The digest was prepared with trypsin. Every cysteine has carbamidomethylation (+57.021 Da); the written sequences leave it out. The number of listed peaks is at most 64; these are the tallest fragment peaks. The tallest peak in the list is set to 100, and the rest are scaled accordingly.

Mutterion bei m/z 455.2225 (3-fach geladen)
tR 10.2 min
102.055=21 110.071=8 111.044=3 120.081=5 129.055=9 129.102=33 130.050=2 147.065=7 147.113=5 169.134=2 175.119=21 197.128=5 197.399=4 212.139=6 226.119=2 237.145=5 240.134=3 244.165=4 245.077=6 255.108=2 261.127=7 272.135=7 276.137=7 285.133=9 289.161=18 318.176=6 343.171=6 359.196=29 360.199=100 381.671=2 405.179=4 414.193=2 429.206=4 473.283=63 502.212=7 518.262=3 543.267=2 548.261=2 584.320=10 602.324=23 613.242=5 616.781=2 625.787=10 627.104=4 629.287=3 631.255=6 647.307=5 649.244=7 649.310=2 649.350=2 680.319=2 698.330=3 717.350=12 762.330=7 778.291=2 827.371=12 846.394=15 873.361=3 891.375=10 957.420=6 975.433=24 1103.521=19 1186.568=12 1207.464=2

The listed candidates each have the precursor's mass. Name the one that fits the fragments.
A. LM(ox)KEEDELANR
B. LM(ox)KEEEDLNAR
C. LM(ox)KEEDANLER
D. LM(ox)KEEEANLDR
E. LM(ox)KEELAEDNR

A
Matched b and y ions per candidate: 17 for A, 13 for B, 12 for C, 9 for D and 10 for E.

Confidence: 99%
Explained peaks:
102.055	immonium E
175.119	y1
197.128	b2-64
237.145	y4(2+)
245.077	ED internal
261.127	b2
272.135	y2-17
276.137	M(ox)K internal
289.161	y2
343.171	y3-17
360.199	y3
381.671	b6(2+)
405.179	M(ox)KE internal
473.283	y4
502.212	KEED internal
518.262	b4
543.267	y9-18(2+)
584.320	y5-18
602.324	y5
616.781	y10-18(2+)
625.787	y10(2+)
629.287	b5-18
647.307	b5
698.330	b6-64
717.350	y6
762.330	b6
846.394	y7
873.361	b7-18
891.375	b7
957.420	y8-18
975.433	y8
1103.521	y9
1186.568	y10-64